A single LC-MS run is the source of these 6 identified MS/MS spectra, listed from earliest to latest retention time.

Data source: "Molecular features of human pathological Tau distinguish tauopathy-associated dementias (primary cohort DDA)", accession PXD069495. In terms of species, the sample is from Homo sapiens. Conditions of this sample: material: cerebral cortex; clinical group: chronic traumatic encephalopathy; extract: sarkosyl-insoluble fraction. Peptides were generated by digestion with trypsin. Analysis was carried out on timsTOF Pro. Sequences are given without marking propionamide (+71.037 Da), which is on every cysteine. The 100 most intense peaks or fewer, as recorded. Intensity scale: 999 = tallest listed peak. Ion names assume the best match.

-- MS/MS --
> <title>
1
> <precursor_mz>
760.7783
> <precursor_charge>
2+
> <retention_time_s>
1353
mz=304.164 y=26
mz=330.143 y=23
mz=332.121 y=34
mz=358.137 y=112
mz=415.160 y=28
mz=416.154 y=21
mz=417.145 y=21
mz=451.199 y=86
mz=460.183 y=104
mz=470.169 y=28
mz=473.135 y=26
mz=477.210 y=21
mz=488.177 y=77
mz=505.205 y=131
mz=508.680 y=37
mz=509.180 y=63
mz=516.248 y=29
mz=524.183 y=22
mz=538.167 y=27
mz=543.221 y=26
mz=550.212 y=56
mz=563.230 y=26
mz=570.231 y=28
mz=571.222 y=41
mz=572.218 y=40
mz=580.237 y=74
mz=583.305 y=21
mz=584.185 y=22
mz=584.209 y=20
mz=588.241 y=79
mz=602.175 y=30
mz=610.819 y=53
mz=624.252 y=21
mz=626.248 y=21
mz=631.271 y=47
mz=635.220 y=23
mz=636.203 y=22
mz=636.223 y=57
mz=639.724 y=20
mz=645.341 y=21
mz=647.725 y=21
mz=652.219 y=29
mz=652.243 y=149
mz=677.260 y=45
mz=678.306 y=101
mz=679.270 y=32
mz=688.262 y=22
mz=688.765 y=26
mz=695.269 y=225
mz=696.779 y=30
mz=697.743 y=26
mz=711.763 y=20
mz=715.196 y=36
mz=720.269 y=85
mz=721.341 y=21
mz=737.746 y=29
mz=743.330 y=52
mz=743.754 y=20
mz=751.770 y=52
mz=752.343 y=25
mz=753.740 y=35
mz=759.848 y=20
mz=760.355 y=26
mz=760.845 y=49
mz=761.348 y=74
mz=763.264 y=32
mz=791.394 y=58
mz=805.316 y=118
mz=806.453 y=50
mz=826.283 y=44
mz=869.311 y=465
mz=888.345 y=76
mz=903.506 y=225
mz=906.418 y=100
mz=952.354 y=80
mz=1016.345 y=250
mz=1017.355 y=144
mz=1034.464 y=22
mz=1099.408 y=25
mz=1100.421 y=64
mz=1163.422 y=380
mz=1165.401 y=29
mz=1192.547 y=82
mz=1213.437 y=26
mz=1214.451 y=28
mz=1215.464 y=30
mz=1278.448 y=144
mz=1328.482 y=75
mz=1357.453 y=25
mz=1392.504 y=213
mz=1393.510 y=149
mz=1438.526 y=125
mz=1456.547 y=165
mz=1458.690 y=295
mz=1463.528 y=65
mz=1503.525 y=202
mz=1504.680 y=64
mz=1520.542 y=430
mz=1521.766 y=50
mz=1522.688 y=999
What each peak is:
| m/z | ion |
|---|---|
| 869.311 | y6 |
| 1520.542 | precursor |
| 1163.422 | y8 |
| 1016.345 | y7 |
| 695.269 | y5 |
| 1392.504 | y10 |
| 652.243 | b6 |
| 1393.510 | y10 isotope |
| 1017.355 | y7 isotope |
| 1278.448 | y9 |
| 505.205 | b5 |
| 805.316 | y6-CH4SO |
| 358.137 | b4 |
| 451.199 | y3 |
| 952.354 | y7-CH4SO |
| 588.241 | b6-CH4SO |
| 488.177 | b5-NH3 |
| 580.237 | y4 |
| 1463.528 | y11 |
| 751.770 | precursor-H2O^2 |
| 631.271 | y5-CH4SO |
| 677.260 | y5-H2O |
| 826.283 | b7 |
| 508.680 | y7^2 |
| 1215.464 | y9-CH4SO isotope |
| 1214.451 | y9-CH4SO |
| 304.164 | y2 |
| 635.220 | b6-NH3 |
| 330.143 | a4 |
| 524.183 | internal-NDFM[Oxidation] |
| 584.185 | internal-DFM[Oxidation]C |
| 477.210 | a5 |
| 639.724 | y9^2 |
Best match: GANDFM[Oxidation]CDEM[Oxidation]ER
Probability correct: 0.99
PTMs: oxidation on M6 and oxidation on M10 | Share of listed intensity explained: 46% | Protein's organism: Homo sapiens | Order not fixed by the main ion series: E11-R12

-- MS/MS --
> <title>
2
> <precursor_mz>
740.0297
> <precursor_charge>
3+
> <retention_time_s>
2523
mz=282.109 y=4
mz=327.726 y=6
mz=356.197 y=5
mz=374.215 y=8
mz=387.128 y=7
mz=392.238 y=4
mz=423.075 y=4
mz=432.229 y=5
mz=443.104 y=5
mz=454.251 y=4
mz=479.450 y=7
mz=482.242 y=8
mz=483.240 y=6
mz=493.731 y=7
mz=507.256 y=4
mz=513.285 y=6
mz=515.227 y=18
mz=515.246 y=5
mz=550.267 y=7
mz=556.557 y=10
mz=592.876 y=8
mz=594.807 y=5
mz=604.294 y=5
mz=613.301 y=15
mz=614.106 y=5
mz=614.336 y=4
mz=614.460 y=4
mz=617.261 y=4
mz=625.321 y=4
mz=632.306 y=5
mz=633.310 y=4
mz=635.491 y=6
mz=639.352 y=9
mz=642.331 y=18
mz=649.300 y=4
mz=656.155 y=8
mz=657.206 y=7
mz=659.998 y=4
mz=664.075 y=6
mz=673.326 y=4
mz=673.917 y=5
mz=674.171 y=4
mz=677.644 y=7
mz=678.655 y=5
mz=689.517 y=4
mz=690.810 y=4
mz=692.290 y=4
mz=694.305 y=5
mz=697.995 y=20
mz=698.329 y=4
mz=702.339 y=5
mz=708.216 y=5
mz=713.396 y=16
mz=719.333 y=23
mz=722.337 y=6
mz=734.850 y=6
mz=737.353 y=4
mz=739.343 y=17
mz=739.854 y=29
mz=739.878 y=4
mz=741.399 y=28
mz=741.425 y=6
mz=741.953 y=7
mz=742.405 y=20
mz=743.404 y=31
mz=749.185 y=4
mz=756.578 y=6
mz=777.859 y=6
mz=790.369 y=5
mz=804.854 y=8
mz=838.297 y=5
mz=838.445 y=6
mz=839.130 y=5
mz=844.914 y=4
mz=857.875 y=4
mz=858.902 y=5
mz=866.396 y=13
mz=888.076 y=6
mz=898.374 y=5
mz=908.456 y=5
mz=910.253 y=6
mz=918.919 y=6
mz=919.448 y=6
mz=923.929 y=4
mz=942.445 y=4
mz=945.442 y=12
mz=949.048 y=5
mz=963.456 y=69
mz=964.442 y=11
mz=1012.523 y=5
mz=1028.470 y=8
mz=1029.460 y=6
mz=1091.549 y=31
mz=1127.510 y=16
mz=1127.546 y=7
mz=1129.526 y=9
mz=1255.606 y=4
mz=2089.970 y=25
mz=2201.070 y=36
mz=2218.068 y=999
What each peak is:
| m/z | ion |
|---|---|
| 2218.068 | precursor |
| 963.456 | y8 |
| 1091.549 | y9 |
| 2089.970 | y18 |
| 719.333 | y6 |
| 642.331 | b6 |
| 1127.510 | b10 |
| 866.396 | y7 |
| 945.442 | y8-H2O |
| 374.215 | y3 |
| 918.919 | y15^2 |
| 838.445 | b8 |
| 513.285 | b5 |
| 632.306 | y5 |
| 690.810 | y11^2 |
| 633.310 | y5 isotope |
| 614.336 | a6 |
| 1255.606 | b11 |
Best match: KGPVMEVPCDKPFSEEQAR
Probability correct: 0.90
PTMs: only the fixed ones | Share of listed intensity explained: 67% | Protein's organism: Homo sapiens | Order not fixed by the main ion series: G2-V4, V7-P8, C9-D10, Q17-R19

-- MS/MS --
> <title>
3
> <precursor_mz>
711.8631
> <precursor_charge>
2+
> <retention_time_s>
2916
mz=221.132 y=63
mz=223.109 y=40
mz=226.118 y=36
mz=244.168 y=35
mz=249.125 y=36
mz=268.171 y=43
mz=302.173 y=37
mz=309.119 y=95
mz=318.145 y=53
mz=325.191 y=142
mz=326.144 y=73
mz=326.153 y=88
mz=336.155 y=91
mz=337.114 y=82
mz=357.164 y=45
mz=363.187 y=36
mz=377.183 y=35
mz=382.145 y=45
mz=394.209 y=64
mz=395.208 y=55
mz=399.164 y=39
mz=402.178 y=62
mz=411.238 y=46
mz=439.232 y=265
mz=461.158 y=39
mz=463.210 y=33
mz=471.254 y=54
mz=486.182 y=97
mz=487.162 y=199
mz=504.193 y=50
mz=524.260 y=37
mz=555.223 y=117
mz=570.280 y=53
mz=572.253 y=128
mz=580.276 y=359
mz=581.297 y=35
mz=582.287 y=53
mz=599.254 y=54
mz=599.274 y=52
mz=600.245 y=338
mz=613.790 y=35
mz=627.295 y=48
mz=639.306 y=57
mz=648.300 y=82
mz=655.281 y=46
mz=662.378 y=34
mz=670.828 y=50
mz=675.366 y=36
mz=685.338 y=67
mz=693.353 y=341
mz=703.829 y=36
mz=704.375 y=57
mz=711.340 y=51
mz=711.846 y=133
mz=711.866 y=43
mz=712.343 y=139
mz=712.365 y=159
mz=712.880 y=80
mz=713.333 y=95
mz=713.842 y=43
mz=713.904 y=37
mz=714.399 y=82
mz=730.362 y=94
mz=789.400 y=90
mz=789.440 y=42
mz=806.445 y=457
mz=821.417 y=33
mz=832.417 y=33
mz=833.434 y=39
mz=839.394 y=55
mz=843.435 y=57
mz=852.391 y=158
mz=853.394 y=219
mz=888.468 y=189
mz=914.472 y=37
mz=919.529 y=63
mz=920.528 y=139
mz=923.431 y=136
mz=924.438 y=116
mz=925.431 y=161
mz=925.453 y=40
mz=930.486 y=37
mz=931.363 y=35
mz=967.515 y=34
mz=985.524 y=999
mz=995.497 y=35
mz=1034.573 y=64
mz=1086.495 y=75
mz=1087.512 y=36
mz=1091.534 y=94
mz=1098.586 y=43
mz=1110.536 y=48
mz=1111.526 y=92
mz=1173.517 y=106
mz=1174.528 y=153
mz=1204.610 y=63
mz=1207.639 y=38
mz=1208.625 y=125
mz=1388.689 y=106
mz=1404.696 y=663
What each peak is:
| m/z | ion |
|---|---|
| 806.445 | y7 |
| 580.276 | y5 |
| 693.353 | y6 |
| 600.245 | b5-NH3 |
| 487.162 | b4-NH3 |
| 486.182 | b4-H2O |
| 730.362 | b6 |
| 919.529 | y8 |
| 402.178 | internal-CNI |
| 639.306 | y11-NH3^2 |
| 843.435 | b7 |
| 599.254 | b5-H2O |
| 504.193 | b4 |
| 1207.639 | y10 |
| 930.486 | b8 |
| 302.173 | internal-IST |
Best match: QSCNILISTMNK
Probability correct: 0.99
PTMs: only the fixed ones | Share of listed intensity explained: 23% | Protein's organism: Homo sapiens | Order not fixed by the main ion series: Q1-S2, C3-N4, T9-K12
Looks chimeric with: NPNLPPETVDSLK, 2+, precursor 712.39. Ions: b3 326.144, b4 439.232, y8 888.468, y9 985.524

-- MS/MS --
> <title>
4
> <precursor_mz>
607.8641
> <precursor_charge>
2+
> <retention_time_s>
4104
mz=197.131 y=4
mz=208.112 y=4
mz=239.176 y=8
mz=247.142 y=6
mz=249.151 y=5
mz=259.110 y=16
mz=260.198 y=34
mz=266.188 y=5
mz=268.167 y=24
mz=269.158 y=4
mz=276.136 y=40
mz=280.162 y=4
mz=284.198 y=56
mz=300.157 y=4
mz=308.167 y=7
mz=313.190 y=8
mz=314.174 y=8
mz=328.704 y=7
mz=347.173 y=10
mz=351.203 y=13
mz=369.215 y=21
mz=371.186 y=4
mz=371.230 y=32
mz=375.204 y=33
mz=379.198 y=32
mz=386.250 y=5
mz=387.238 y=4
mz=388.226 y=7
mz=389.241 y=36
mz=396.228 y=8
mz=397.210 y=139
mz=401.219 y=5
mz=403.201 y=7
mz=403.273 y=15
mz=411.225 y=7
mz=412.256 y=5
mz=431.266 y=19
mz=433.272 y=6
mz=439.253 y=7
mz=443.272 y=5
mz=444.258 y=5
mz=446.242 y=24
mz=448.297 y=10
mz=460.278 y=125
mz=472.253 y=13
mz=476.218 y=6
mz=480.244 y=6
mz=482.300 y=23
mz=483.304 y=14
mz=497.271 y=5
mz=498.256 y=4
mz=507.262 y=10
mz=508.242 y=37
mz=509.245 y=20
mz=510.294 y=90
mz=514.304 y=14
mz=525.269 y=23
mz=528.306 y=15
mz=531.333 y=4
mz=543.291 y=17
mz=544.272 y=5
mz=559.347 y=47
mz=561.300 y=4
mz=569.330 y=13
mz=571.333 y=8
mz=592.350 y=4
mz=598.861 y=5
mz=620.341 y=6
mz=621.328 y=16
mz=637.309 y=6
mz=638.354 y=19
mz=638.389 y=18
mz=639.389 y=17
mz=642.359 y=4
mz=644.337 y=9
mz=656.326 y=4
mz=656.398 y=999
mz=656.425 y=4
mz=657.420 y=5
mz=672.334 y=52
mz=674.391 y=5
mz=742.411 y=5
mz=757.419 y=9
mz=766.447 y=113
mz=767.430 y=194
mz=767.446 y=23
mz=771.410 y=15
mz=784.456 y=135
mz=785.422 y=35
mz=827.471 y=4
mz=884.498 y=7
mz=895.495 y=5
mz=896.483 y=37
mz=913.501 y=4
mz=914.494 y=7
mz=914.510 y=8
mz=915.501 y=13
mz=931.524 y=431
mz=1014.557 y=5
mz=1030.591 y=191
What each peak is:
| m/z | ion |
|---|---|
| 656.398 | y6 |
| 931.524 | y8 |
| 767.430 | y7-NH3 |
| 1030.591 | y9 |
| 397.210 | internal-PVAE |
| 784.456 | y7 |
| 460.278 | y4 |
| 766.447 | y7-H2O |
| 510.294 | internal-PVAEL |
| 284.198 | b3 |
| 559.347 | y5 |
| 276.136 | internal-FQ |
| 389.241 | y3 |
| 260.198 | y2 |
| 375.204 | internal-VFQ |
| 371.230 | y3-H2O |
| 268.167 | internal-PVA |
| 767.446 | y7-H2O isotope |
| 431.266 | b4 |
| 638.389 | y6-H2O |
| 403.273 | a4 |
| 472.253 | internal-VFQP |
| 314.174 | internal-AEL |
| 328.704 | y6^2 |
| 914.494 | y8-NH3 |
| 247.142 | internal-VF |
| 598.861 | precursor-H2O^2 |
| 266.188 | b3-H2O |
| 300.157 | internal-VAE |
| 197.131 | internal-PV |
Best match: ALVFQPVAELK
Probability correct: 0.99
PTMs: none | Share of listed intensity explained: 79% | Protein's organism: Homo sapiens | Order not fixed by the main ion series: A1-L2, L10-K11

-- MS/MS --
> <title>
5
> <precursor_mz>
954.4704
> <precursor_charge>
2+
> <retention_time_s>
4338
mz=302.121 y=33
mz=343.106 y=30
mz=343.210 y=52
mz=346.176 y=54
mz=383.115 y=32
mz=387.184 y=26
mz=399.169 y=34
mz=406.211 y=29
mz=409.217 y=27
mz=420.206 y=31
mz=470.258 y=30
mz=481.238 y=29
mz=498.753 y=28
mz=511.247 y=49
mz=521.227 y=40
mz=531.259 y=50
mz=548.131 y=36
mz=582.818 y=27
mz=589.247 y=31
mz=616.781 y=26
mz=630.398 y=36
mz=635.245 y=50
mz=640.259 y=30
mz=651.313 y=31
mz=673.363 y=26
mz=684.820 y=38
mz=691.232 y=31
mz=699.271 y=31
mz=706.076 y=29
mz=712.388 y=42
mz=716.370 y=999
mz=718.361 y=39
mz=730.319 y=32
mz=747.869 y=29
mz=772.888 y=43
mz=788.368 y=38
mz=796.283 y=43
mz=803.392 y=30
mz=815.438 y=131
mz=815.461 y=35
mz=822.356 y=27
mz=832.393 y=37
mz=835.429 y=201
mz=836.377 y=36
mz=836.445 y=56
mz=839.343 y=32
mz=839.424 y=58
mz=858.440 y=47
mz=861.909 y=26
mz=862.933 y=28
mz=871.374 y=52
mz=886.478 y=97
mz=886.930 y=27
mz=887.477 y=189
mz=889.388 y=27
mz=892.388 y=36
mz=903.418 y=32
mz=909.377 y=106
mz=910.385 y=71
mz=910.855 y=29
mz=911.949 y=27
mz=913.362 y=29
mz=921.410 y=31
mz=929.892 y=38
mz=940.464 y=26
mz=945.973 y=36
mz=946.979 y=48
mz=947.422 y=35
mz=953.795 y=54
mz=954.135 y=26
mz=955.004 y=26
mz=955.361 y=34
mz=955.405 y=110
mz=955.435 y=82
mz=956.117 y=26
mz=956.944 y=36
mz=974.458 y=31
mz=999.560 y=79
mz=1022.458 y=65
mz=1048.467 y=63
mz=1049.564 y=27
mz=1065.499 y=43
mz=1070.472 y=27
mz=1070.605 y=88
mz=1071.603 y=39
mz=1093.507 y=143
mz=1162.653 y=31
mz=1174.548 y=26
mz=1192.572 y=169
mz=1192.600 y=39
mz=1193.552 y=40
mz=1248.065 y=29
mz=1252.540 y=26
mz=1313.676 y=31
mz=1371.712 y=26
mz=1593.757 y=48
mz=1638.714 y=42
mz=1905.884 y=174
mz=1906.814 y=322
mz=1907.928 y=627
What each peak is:
| m/z | ion |
|---|---|
| 716.370 | y6 |
| 1907.928 | precursor |
| 1192.572 | b12 |
| 1093.507 | b11 |
| 815.438 | y7 |
| 909.377 | b9 |
| 886.478 | y8 |
| 1070.605 | y10 |
| 999.560 | y9 |
| 910.385 | b9 isotope |
| 1022.458 | b10 |
| 346.176 | b3-H2O |
| 343.210 | y3 |
| 772.888 | y15^2 |
| 1065.499 | a11 |
| 1071.603 | y10 isotope |
| 945.973 | precursor-NH3^2 |
| 1313.676 | y13 |
| 1174.548 | b12-H2O |
Best match: LSYCGGGEALAVPFEPAR
Probability correct: 0.90
PTMs: only the fixed ones | Share of listed intensity explained: 44% | Protein's organism: Homo sapiens | Order not fixed by the main ion series: L1-Y3, C4-G5, G6-E8, P13-E15, P16-R18

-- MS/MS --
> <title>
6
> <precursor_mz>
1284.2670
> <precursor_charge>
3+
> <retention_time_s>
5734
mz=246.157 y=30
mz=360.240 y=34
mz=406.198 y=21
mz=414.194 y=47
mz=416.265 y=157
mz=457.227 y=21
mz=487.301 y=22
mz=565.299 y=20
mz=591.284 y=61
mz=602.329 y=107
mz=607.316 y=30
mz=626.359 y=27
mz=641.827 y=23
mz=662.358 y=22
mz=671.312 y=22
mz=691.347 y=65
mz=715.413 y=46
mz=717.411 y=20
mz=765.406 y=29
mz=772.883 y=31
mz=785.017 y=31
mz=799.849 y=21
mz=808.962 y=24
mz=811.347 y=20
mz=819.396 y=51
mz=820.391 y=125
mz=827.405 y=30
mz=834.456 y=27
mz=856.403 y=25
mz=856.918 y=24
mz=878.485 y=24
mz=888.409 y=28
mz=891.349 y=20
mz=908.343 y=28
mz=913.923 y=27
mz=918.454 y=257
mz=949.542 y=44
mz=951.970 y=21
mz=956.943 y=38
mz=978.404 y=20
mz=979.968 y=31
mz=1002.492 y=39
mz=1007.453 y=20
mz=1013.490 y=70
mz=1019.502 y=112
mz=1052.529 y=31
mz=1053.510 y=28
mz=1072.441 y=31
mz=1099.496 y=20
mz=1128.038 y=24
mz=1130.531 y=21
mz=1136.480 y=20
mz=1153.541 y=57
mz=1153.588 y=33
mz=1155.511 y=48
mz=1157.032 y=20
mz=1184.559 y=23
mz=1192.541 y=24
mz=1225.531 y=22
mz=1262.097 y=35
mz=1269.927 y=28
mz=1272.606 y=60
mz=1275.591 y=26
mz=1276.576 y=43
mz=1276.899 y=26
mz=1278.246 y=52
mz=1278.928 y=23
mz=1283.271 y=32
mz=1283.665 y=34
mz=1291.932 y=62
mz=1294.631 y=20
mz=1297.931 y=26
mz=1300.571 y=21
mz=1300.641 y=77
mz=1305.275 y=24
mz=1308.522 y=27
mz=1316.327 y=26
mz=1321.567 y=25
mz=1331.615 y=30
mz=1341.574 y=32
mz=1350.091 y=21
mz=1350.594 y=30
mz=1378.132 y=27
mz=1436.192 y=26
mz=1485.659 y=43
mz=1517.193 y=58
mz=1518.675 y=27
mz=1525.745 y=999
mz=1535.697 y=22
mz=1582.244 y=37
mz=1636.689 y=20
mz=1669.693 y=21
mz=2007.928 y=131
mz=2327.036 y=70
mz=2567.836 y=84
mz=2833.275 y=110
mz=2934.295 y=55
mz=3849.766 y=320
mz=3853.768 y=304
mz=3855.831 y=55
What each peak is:
| m/z | ion |
|---|---|
| 1525.745 | y14 |
| 918.454 | b8 |
| 416.265 | y4 |
| 2007.928 | b18-H2O |
| 1019.502 | b9 |
| 602.329 | y6 |
| 1300.641 | y11 |
| 1013.490 | y19^2 |
| 591.284 | b5 |
| 1278.246 | precursor-H2O^3 |
| 819.396 | b7 |
| 715.413 | y7 |
| 1002.492 | b9-NH3 |
| 1153.588 | y10 |
| 1052.529 | y9 |
| 246.157 | y2 |
| 827.405 | y15^2 |
| 878.485 | y8 |
| 641.827 | y11-H2O^2 |
| 1184.559 | y22^2 |
| 487.301 | y5 |
| 406.198 | b3 |
Best match: IYEGQVEVTGDEYNVESIDGQPGAFTCYLDAGLAR
Probability correct: 0.99
PTMs: only the fixed ones | Share of listed intensity explained: 43% | Protein's organism: Homo sapiens | Order not fixed by the main ion series: I1-E3, G4-Q5, V6-E7, G10-Y13, N14-E16, S17-G20, P22-A24, G32-L33, A34-R35